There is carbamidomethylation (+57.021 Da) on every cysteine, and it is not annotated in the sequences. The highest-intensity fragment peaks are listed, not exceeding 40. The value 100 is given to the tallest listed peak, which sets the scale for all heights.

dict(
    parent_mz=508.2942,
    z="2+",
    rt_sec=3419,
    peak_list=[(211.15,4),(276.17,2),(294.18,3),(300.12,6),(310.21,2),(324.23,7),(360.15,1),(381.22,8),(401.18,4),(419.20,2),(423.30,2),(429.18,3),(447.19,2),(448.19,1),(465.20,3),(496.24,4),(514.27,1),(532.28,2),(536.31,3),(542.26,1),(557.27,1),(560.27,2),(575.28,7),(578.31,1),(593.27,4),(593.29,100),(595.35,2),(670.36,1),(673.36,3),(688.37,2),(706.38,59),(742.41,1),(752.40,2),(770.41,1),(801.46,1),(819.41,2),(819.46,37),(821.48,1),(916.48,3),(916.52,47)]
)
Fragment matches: 211.15 internal-PL, 294.18 y2, 300.12 internal-PDS, 310.21 b3, 324.23 internal-PLL, 381.22 y3, 423.30 b4, 447.19 internal-PDSF, 496.24 y4, 536.31 internal-PLLPD, 575.28 y5-H2O, 593.29 y5, 688.37 y6-H2O, 706.38 y6, 801.46 y7-H2O, 819.46 y7, 916.52 y8
Suggested sequence: VPLLPDSFK (prob. 0.99)
Formula: C49H78N10O13
Theoretical neutral mass: 1014.5750 Da
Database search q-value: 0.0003
Source protein: Sodefrin repeats A (B3VZZ2)
Position in protein: 1166-1174
Residues whose order the peaks leave open: F8-K9

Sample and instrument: Sample: Adineta vaga. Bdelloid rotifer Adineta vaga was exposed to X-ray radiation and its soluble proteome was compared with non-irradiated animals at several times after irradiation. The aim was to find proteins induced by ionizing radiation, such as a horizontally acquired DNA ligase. Sample details: material: whole animal soluble protein extract. Protease for the digest: trypsin. Instrument = timsTOF Pro.